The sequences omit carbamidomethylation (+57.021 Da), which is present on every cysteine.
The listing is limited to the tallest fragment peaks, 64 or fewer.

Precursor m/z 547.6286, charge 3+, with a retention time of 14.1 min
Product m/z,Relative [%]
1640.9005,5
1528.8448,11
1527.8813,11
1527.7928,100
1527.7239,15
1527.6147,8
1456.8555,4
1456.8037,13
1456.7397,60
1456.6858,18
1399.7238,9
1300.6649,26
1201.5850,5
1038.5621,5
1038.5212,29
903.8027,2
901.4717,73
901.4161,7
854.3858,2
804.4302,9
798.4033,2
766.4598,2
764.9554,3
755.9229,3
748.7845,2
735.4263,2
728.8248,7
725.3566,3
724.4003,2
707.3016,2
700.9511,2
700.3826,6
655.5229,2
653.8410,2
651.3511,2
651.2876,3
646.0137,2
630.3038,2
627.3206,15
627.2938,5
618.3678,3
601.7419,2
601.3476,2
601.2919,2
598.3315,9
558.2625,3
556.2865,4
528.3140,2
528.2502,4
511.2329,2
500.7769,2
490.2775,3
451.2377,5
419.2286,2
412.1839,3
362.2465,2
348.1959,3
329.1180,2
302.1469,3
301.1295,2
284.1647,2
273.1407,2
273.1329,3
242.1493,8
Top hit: IAGVVYHPSSNELVR
Match probability: 99%
Chemical formula: C73H117N21O22
Matched intensity: 62%
Cleavages seen: 8 of 14
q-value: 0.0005
Measured neutral mass: 1639.864 Da
Fragment matches:
b3	242.1493
int. YH-CO	273.1329
int. YH	301.1295
b8++	419.2286
y8++	451.2377
y10++	601.2919
y12++	700.3826
b14-NH3++	725.3566
y7	804.4302
y8	901.4717
y9	1038.5212
y10	1201.5850
y11	1300.6649
y12	1399.7238
y13	1456.7397
y14	1527.7928

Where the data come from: Peptides were generated by digestion with trypsin. For these measurements the instrument was autoflex and fragmentation was done by CID.